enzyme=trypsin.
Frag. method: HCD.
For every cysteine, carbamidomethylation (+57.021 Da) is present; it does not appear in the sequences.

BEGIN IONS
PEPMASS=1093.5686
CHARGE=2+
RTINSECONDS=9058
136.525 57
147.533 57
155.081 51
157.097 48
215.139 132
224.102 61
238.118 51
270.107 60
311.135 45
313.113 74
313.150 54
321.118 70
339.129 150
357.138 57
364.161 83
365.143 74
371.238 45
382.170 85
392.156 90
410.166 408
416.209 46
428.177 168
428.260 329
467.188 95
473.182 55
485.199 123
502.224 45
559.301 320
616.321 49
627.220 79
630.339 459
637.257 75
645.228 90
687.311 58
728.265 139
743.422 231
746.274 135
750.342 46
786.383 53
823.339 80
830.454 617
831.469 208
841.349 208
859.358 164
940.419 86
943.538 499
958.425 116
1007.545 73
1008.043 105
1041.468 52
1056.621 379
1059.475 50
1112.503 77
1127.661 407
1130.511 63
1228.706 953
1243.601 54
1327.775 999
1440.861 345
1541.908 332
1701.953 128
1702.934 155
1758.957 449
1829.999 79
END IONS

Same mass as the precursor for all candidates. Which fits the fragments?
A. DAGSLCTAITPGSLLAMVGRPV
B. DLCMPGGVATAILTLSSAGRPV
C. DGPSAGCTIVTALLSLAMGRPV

Candidate C: DGPSAGCTIVTALLSLAMGRPV.

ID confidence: 0.99
Fragment annotation:
1327.78 → y13
1228.71 → y12
830.45 → y8
943.54 → y9
630.34 → y6
1758.96 → y17
410.17 → b5-H2O
1127.66 → y11
1056.62 → y10
1440.86 → y14
1541.91 → y15
428.26 → y4
559.30 → y5
743.42 → y7
841.35 → b9-H2O
428.18 → b5
859.36 → b9
339.13 → b4-H2O
728.27 → b8-H2O
746.27 → b8
215.14 → y2
485.20 → b6
958.43 → b10
1008.04 → y20^2+i
467.19 → b6-H2O
645.23 → b7
940.42 → b10-H2O
1830.00 → y18
627.22 → b7-H2O
1112.50 → b12-H2O
1007.55 → y20^2
1130.51 → b12
270.11 → b3
357.14 → b4
473.18 → PSAGC internal
1243.60 → b13
313.15 → GPSA internal
1041.47 → b11-H2O
155.08 → GP internal
1059.48 → b11
416.21 → AMGR internal
371.24 → y3